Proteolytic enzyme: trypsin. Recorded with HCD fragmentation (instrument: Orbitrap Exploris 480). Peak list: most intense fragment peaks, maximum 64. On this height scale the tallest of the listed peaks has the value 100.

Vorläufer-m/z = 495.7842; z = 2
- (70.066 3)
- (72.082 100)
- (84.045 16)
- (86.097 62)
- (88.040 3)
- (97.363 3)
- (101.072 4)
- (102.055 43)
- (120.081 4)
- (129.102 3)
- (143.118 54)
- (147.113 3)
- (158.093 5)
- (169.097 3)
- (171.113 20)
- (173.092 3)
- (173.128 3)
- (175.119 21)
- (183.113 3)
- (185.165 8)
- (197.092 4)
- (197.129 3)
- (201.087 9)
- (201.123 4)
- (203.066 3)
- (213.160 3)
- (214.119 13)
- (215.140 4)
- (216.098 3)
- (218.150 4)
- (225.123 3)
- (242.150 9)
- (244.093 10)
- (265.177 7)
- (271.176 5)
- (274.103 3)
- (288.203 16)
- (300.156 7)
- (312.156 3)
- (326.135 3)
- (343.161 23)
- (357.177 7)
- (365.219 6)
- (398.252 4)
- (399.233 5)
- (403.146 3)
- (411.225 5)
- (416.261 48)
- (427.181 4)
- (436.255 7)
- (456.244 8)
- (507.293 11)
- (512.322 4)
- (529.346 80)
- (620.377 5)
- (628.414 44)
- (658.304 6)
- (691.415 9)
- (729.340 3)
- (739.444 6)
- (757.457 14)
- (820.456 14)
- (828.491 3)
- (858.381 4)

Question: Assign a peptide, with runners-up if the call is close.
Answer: GIEAIAAFAK [99%]

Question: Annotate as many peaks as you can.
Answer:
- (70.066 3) ?
- (72.082 100) ?
- (84.045 16) immonium E-H2O
- (86.097 62) immonium L/I
- (88.040 3) ?
- (97.363 3) ?
- (101.072 4) ?
- (102.055 43) immonium E
- (120.081 4) immonium F
- (129.102 3) y1-H2O
- (143.118 54) a2
- (147.113 3) y1
- (158.093 5) ?
- (169.097 3) ?
- (171.113 20) b2
- (173.092 3) ?
- (173.128 3) ?
- (175.119 21) ?
- (183.113 3) ?
- (185.165 8) ?
- (197.092 4) ?
- (197.129 3) ?
- (201.087 9) ?
- (201.123 4) y2-NH3
- (203.066 3) ?
- (213.160 3) ?
- (214.119 13) ?
- (215.140 4) ?
- (216.098 3) ?
- (218.150 4) y2
- (225.123 3) ?
- (242.150 9) ?
- (244.093 10) ?
- (265.177 7) ?
- (271.176 5) ?
- (274.103 3) ?
- (288.203 16) ?
- (300.156 7) b3
- (312.156 3) ?
- (326.135 3) ?
- (343.161 23) ?
- (357.177 7) ?
- (365.219 6) y3
- (398.252 4) ?
- (399.233 5) ?
- (403.146 3) ?
- (411.225 5) ?
- (416.261 48) ?
- (427.181 4) ?
- (436.255 7) y4
- (456.244 8) ?
- (507.293 11) y5
- (512.322 4) ?
- (529.346 80) ?
- (620.377 5) y6
- (628.414 44) ?
- (658.304 6) ?
- (691.415 9) y7
- (729.340 3) ?
- (739.444 6) ?
- (757.457 14) ?
- (820.456 14) y8
- (828.491 3) ?
- (858.381 4) ?
Probable second peptide in the scan: VNELSDAEVLQIR (3+, m/z 495.93): y1 175.119, b2 214.119, y2 288.203, b3 343.161, y3 416.261, b4 456.244, y4 529.346, y5 628.414, b6 658.304, b7 729.340, y6 757.457, y7 828.491, b8 858.381